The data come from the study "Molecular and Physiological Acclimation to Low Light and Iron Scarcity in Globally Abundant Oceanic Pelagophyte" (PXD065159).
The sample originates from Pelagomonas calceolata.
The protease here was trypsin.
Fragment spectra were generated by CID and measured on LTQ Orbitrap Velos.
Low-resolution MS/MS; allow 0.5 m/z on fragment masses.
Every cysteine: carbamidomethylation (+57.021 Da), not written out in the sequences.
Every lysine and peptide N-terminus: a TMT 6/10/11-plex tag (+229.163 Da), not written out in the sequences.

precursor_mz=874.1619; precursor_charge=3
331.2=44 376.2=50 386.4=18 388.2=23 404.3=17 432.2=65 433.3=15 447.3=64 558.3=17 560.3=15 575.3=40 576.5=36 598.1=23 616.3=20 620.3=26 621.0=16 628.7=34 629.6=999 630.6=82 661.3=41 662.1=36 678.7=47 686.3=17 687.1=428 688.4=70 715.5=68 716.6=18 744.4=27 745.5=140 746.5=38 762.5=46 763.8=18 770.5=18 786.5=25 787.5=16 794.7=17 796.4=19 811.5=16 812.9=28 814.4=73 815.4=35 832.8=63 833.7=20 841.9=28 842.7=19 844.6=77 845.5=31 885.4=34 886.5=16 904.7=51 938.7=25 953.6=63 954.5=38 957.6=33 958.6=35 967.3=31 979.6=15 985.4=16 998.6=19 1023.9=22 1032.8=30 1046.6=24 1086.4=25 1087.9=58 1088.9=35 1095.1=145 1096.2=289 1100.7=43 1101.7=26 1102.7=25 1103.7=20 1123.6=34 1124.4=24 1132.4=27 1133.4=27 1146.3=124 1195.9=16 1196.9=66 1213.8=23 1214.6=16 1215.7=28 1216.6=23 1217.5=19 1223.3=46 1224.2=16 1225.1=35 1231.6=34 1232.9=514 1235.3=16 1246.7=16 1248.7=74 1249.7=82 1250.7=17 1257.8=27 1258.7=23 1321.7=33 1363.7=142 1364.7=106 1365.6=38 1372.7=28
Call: TTPSVVAFTDDGSRLVGLQAK, probability 0.99
Mods: only the fixed ones
Calculated mass: 2619.4638 Da
Precursor mass error: +0.0 ppm
Intensity explained: 52%
Backbone bonds with an ion: 17 of 20
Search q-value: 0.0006
From protein: Chaperone DnaK (PECAL_4P13820, A0A8J2SSY5)
Ion assignments: 629.6 -> y_10^2+; 687.1 -> y_11^2+; 1095.1 -> y_19^2+; 1363.7 -> b_11; 745.5 -> y_5; 1364.7 -> b_11 isotope; 844.6 -> y_6; 1248.7 -> b_10; 814.4 -> b_6; 688.4 -> y_4; 715.5 -> b_5; 432.2 -> b_2; 447.3 -> y_2; 953.6 -> y_16^2+; 376.2 -> y_1; 331.2 -> b_1; 575.3 -> y_3; 746.5 -> y_5 isotope; 815.4 -> b_6 isotope; 885.4 -> b_7; 957.6 -> y_7; 845.5 -> y_6 isotope; 1372.7 -> y_11; 1257.8 -> y_10; 744.4 -> y_12^2+; 938.7 -> b_16^2+; 1046.6 -> y_18^2+; 1258.7 -> y_10 isotope; 616.3 -> b_4; 716.6 -> b_5 isotope; 886.5 -> b_7 isotope; 433.3 -> b_2 isotope